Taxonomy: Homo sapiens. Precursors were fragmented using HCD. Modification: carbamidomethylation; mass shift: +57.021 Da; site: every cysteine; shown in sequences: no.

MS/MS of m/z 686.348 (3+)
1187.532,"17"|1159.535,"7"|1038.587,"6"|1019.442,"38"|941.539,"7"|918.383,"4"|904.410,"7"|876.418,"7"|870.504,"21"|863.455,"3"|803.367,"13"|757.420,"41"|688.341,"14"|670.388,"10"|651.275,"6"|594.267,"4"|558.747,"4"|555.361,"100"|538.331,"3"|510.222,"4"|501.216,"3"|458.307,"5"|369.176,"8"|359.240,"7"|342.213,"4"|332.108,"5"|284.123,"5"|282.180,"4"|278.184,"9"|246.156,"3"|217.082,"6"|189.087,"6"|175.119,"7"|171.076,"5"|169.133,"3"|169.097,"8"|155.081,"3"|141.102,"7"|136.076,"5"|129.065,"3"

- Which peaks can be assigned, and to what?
  175.119 is y1; 246.156 is y2; 359.240 is y3; 458.307 is y4; 555.361 is y5; 278.184 is y5²⁺; 670.388 is y6; 757.420 is y7; 870.504 is y8; 941.539 is y9; 1038.587 is y10; 217.082 is b2; 332.108 is b3; 651.275 is b5; 904.410 is b8; 1019.442 is b9; 510.222 is b9²⁺; 558.747 is b10²⁺; 1187.532 is b11; 594.267 is b11²⁺; 342.213 is y3-NH3; 538.331 is y5-NH3; 501.216 is b9-H2O²⁺; 189.087 is a2; 876.418 is a8; 1159.535 is a11; 141.102 is int PA-CO; 155.081 is int PG; 169.097 is int PA; 282.180 is int PAL; 284.123 is int DPA; 369.176 is int PGVD; 136.076 is Imm-Y

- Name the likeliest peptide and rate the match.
  1. TDDYRPGVDPALSDPVLAR | confident, 99%

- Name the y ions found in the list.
  y1, y2, y3, y4, y5, y6, y7, y8, y9 and y10.

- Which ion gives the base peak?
  The signal at m/z 555.361 corresponds to y5, namely the last 5 residues (PVLAR), charge 1+.

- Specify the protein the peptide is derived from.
  Death domain-associated protein 6 (DAXX, Q9UER7), residues 341 to 359.

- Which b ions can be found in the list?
  b2, b3, b5, b8, b9, b10 and b11.